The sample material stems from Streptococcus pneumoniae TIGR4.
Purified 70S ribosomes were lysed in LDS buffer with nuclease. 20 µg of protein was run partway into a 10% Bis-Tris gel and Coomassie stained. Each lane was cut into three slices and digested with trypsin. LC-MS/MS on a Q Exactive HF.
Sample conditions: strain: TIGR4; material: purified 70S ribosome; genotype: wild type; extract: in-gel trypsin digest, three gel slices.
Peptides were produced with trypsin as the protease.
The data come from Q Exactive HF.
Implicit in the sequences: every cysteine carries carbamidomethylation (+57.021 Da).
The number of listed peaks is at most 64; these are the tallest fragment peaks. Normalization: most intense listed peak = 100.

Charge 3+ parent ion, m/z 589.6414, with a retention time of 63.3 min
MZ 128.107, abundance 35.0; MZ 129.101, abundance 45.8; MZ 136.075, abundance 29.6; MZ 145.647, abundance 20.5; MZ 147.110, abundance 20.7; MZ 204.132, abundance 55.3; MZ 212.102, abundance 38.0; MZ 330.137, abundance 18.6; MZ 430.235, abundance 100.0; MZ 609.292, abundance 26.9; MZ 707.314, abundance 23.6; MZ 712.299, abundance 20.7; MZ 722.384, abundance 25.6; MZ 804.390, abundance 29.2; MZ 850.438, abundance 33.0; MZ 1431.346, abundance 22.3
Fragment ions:
mz,ion
129.10,y1-H2O
136.08,immonium Y
147.11,y1
204.13,y2
212.10,b4(2+)
430.24,y4
609.29,b6
722.38,b7
804.39,y7
850.44,b9
Match: GHEVSVLAGIPNYPEGK 0.99
Mods: none
Elemental formula: C79H123N21O25
Calculated monoisotopic mass: 1765.8999 Da
Precursor mass error: +1.4 ppm
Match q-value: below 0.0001
Organism: Streptococcus pneumoniae
Residues whose order the peaks leave open: G1-V4, S5-V6, A8-G9, P11-Y13, P14-E15